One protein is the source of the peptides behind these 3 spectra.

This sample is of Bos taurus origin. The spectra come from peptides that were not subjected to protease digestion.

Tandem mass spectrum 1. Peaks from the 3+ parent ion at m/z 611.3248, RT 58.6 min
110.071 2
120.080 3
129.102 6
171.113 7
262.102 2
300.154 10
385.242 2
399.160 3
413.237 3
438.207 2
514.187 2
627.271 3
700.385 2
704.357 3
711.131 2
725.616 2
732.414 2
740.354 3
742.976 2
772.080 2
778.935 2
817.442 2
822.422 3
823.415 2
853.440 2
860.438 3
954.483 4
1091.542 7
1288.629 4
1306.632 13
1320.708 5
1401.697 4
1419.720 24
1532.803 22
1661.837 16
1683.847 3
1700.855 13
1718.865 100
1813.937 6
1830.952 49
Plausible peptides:
#1 IGEIINTHTLLLDHQD (very high)
Peak annotations: 1718.865 is y15 | 1419.720 is y12 | 1532.803 is y13 | 1661.837 is y14 | 1700.855 is y15-H2O | 1306.632 is y11 | 300.154 is b3 | 1091.542 is y9 | 171.113 is b2 | 1401.697 is y12-H2O | 954.483 is y8 | 1288.629 is y11-H2O | 627.271 is y5 | 399.160 is y3 | 822.422 is y14-H2O++ | 740.354 is y6 | 413.237 is b4 | 110.071 is Imm-H | 514.187 is y4 | 853.440 is y7 | 385.242 is a4 | 262.102 is y2

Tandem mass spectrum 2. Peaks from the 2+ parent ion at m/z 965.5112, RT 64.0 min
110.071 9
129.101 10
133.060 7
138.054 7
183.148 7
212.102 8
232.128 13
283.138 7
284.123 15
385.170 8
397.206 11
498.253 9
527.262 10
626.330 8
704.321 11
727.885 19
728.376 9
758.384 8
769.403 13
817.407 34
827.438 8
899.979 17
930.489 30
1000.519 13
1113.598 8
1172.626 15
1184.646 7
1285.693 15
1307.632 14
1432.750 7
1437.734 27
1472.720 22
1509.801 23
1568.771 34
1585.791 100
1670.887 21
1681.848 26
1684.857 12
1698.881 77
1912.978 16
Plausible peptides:
#1 IPADTFTALKNPNAMLVN (very high)
Peak annotations: 1585.791 is b15 | 1698.881 is b16 | 817.407 is b8 | 1568.771 is b15-NH3 | 930.489 is b9 | 1437.734 is b14-NH3 | 1681.848 is b16-NH3 | 1670.887 is a16 | 727.885 is b14++ | 284.123 is PAD internal | 1285.693 is y12 | 1172.626 is b11 | 1000.519 is y9 | 232.128 is y2 | 397.206 is b4 | 527.262 is PNAML internal | 498.253 is b5 | 212.102 is NP internal | 758.384 is y7 | 626.330 is PNAMLV internal | 385.170 is PADT internal | 1113.598 is y10 | 133.060 is y1 | 283.138 is PNA internal | 183.148 is a2 | 1432.750 is y13 | 1184.646 is y11

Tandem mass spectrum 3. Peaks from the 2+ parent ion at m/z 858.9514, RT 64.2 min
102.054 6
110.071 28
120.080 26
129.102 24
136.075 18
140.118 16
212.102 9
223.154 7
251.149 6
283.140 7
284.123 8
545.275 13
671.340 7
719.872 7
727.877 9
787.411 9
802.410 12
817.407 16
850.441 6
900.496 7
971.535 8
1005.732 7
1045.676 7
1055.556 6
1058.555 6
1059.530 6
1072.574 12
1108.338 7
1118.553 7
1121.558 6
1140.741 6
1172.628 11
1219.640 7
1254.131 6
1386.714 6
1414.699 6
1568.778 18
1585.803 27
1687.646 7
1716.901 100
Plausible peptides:
#1 IPADTFTALKNPNAML (very high)
Peak annotations: 1716.901 is precursor | 1585.803 is b15 | 120.080 is Imm-F | 1568.778 is b15-NH3 | 817.407 is b8 | 545.275 is y5 | 1072.574 is y10 | 802.410 is y15++ | 1172.628 is b11 | 787.411 is y7 | 727.877 is b14++ | 284.123 is PAD internal | 971.535 is y9 | 1219.640 is y11 | 283.140 is PNA internal | 900.496 is y8 | 1055.556 is y10-NH3 | 850.441 is precursor-NH3++

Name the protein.
Ras GTPase-activating-like protein IQGAP1 (IQGAP1, A0A3Q1MIB0).